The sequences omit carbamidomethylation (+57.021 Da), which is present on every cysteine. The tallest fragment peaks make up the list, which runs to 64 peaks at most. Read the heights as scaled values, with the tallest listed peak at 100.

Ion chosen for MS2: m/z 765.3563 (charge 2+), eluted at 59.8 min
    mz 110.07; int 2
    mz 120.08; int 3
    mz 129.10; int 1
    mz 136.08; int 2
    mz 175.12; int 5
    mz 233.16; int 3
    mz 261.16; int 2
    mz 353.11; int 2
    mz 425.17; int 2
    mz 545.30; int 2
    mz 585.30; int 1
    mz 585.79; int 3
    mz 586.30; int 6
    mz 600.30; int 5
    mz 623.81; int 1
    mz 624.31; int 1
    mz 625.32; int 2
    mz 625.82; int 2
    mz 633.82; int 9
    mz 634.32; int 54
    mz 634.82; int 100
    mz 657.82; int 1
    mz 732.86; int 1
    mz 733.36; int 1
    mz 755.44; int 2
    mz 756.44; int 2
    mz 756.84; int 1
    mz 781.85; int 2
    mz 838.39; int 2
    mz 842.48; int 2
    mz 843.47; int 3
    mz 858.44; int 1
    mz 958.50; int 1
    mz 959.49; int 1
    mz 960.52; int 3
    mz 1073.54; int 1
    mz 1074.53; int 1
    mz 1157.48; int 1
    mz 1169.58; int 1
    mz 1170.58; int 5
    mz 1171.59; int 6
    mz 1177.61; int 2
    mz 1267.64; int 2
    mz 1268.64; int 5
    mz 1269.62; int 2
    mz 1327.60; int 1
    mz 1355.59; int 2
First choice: no reliable match

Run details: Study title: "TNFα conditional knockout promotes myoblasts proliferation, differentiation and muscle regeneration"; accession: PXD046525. The sample under study is from Mus musculus. Recorded for this sample: material: primary myoblasts; genotype: floxed control (Tnf flox); time: 2 days differentiation; extract: nuclear protein fraction. The protease used was trypsin. The peptide ions were fragmented by HCD; the mass spectrometer was Orbitrap Exploris 480.